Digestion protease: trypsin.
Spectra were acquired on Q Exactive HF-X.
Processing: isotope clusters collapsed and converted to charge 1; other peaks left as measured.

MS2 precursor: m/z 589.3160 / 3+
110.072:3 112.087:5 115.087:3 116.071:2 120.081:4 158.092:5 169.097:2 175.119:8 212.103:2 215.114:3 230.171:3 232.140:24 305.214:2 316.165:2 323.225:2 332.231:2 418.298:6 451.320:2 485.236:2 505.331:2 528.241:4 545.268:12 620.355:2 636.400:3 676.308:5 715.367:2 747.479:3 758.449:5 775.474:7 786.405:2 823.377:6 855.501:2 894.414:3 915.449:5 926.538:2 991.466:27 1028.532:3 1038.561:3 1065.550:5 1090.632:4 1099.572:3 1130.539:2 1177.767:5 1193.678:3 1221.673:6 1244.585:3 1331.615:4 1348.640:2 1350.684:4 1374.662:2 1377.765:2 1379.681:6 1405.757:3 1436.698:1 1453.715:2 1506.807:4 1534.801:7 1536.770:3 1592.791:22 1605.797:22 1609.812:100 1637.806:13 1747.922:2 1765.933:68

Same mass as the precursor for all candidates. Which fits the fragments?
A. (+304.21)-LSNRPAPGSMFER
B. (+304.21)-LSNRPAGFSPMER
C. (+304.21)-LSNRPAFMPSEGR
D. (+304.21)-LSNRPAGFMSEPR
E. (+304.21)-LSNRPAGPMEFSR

Option C. Compare the matched b and y ions: 8 for A, 8 for B, 15 for C, 8 for D and 8 for E.

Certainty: 99%
Identified fragments: 175.12 is y1; 232.14 is y2; 545.27 is y5; 676.31 is y6; 823.38 is y7; 894.41 is y8; 991.47 is y9; 1348.64 is y12; 418.30 is b1; 505.33 is b2; 775.47 is b4; 1090.63 is b7; 1221.67 is b8; 1405.76 is b10; 1534.80 is b11; 158.09 is y1-NH3; 215.11 is y2-NH3; 528.24 is y5-NH3; 1130.54 is y10-NH3; 1244.59 is y11-NH3; 1331.62 is y12-NH3; 758.45 is b4-NH3; 855.50 is b5-NH3; 926.54 is b6-NH3; 747.48 is a4; 1193.68 is a8; 1377.77 is a10; 1506.81 is a11; 1765.93 is prec; 316.17 is int PAF; 112.09 is R-NH3 immonium; 120.08 is F immonium; 305.21 is whole tag